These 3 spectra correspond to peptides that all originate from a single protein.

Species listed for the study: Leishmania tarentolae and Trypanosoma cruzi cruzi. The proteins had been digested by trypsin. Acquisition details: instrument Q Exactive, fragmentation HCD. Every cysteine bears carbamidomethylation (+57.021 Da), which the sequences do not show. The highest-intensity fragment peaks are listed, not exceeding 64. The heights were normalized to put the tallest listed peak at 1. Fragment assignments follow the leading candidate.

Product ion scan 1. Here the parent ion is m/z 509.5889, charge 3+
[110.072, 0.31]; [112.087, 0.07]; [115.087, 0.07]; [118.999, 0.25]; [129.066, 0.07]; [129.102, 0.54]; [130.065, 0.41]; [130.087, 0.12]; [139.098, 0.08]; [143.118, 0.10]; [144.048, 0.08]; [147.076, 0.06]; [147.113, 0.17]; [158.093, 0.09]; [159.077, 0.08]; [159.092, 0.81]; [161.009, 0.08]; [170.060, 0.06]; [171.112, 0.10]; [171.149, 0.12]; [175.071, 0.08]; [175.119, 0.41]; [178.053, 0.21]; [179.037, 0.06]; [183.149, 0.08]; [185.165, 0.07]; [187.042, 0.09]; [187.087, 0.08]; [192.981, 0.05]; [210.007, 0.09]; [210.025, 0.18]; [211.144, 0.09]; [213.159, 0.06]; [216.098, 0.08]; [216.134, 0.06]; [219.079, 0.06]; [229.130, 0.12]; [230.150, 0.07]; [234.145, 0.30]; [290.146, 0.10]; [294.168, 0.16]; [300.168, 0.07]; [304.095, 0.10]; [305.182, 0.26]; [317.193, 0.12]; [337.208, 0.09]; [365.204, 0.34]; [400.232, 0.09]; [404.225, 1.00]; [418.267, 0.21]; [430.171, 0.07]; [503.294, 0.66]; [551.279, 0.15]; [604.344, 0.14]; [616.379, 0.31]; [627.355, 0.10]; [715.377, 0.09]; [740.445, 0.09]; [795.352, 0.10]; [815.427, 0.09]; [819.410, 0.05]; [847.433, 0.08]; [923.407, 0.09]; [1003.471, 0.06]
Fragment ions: 159.092 immonium W; 129.102 y_1-H2O; 365.204 b_3; 110.072 immonium H; 234.145 y_2; 305.182 y_3; 418.267 y_4; 147.113 y_1; 294.168 b_2; 551.279 b_4; 604.344 y_5; 130.087 y_1-NH3; 795.352 b_6; 337.208 a_3; 923.407 b_7; 715.377 y_6-NH3; 847.433 y_7; 430.171 int(DQW); 112.087 immonium R-NH3; 216.134 y_2-H2O
Proposed peptide: RHAWEDQWLASK
Assignment confidence: 0.99
Alternative assignments: -
Looks chimeric with: TKKGDAVDMGLSSQLVSAAR (4+), giving 175.119 y_1; 230.150 b_2; 317.193 y_3; 404.225 y_4; 503.294 y_5; 616.379 y_6; 815.427 b_8

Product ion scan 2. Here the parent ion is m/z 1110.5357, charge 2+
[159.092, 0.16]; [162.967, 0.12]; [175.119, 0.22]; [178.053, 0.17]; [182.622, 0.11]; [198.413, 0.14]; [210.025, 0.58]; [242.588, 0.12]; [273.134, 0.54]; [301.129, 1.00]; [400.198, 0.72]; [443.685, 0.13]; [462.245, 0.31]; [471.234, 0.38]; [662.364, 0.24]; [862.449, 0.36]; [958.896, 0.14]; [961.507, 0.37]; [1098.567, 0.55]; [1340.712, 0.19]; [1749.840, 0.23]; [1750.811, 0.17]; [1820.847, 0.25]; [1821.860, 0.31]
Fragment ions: 301.129 b_2; 400.198 b_3; 1098.567 y_9; 273.134 a_2; 471.234 b_4; 961.507 y_8; 862.449 y_7; 462.245 y_3; 662.364 y_5; 1749.840 y_14; 175.119 y_1; 1340.712 y_11; 159.092 immonium W
Proposed peptide: NWVAYMDNKHVAESLWTR
Assignment confidence: 0.99
Alternative assignments: -

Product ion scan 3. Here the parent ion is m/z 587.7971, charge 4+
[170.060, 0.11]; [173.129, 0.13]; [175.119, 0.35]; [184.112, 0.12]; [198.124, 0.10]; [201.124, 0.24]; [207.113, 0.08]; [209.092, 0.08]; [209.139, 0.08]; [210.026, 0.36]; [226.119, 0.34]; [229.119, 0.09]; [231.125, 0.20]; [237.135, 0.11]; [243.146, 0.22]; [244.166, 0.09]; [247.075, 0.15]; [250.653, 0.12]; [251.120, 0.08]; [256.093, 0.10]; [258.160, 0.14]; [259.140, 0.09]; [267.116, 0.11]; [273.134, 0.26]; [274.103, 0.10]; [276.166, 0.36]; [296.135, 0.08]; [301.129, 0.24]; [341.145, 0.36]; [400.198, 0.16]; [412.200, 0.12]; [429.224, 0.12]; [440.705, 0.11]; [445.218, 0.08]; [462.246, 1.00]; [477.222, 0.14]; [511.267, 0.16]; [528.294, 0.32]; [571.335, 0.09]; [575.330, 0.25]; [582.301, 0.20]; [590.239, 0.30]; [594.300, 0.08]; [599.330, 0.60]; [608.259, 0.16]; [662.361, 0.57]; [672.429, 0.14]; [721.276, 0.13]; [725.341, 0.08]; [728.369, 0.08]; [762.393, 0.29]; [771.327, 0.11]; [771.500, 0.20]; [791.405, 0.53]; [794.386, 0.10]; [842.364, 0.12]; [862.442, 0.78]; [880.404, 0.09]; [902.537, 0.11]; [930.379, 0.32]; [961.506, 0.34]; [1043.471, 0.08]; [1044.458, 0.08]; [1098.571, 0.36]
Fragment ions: 462.246 y_3; 862.442 y_7; 599.330 b_5; 662.361 y_5; 791.405 y_6; 1098.571 y_9; 276.166 y_2; 175.119 y_1; 961.506 y_8; 226.119 b_2-NH3; 528.294 b_4; 762.393 b_6; 273.134 int(NW-CO); 575.330 y_4; 301.129 int(NW); 201.124 int(SL); 243.146 b_2; 582.301 b_5-NH3; 511.267 b_4-NH3; 400.198 int(NWV); 247.075 int(MD); 173.129 int(SL-CO); 412.200 b_3-NH3; 429.224 b_3; 237.135 int(HV); 259.140 y_2-NH3; 571.335 a_5; 728.369 y_12++; 445.218 y_3-NH3; 209.139 int(HV-CO)
Proposed peptide: KNWVAYMDNKHVAESLWTR
Assignment confidence: 0.99
Alternative assignments: -

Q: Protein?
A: Uncharacterized protein (LtaPh_2206691, A0A640KGV0, Leishmania tarentolae).

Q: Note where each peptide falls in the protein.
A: RHAWEDQWLASK (187-198), KNWVAYMDNKHVAESLWTR (252-270), NWVAYMDNKHVAESLWTR (253-270).

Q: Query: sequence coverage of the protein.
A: Coverage = 31/302 residues = 10%.